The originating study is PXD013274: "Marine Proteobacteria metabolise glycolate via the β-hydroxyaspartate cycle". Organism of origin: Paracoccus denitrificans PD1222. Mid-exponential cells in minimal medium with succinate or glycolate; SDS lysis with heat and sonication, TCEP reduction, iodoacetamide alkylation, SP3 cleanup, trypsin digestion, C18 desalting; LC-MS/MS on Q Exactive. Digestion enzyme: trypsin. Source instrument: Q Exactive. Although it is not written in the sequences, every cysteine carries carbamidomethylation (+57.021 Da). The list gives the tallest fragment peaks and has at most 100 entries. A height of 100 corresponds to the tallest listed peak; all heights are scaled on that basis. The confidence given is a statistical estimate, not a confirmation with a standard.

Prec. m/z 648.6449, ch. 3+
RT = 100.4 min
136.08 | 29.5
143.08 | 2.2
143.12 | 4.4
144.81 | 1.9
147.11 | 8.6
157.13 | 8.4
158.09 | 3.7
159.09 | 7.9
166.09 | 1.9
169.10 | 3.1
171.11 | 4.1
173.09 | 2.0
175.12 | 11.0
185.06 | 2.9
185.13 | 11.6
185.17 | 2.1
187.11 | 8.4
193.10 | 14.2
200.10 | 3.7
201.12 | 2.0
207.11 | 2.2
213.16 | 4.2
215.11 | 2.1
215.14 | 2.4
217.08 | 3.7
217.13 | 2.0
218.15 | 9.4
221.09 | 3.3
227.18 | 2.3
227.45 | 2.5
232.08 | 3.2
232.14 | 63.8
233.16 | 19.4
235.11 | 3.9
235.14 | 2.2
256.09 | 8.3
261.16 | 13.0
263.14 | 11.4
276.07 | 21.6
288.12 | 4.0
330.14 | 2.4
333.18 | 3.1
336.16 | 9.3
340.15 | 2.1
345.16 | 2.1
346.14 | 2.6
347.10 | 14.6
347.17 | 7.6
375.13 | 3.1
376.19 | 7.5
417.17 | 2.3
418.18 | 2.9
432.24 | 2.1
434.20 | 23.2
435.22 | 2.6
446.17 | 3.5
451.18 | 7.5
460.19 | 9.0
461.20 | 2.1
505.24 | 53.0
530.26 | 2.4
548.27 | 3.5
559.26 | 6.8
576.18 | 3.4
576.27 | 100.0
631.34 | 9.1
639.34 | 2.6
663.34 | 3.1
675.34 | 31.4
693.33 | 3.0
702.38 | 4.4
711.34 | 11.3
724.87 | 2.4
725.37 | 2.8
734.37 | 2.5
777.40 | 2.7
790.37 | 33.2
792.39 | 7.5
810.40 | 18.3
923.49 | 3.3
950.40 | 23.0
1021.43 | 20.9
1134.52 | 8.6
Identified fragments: y1 175.12, y2 232.14, y3 347.17, y4 434.20, y5 505.24, y6 576.27, y7 675.34, y8 790.37, y9 950.40, y10 1021.43, y11 1134.52, b2 261.16, b3 376.19, b5 548.27, b6 711.34, b7 810.40, b8 923.49, y1-17 158.09, y2-17 215.11, y3-17 330.14, y4-17 417.17, b5-18 530.26, b6-18 693.33, b7-18 792.39, a2 233.16, internal AA 143.08, internal VA-28 143.12, internal LA-28 157.13, internal VA 171.11, internal TA 173.09, internal LA 185.13, internal VL-28 185.17, internal AY-28 207.11, internal VL 213.16, internal DT 217.08, internal AC 232.08, internal AY 235.11, internal YV-28 235.14, internal YV 263.14, internal CD 276.07, internal DTA 288.12, internal TAY 336.16, internal LAC 345.16, internal ACD 347.10, internal CDV 375.13, internal ACDV 446.17, internal DTAY 451.18, internal LACD 460.19, Imm-Y 136.08
Likeliest peptide: LFDTAYVLACDVAASDGR, 0.99
Modifications: only the fixed ones; Elemental formula: C84H130N22O29S; Calculated mass: 1942.9095 Da; Precursor error: +1.7 ppm; Matched intensity: 82%; Bonds covered: 15 of 17; Source protein: Co-chaperone DjlA N-terminal domain-containing protein (Pden_1320, A1B1N1); Organism: Paracoccus denitrificans; Precursor neutral mass: 1942.913 Da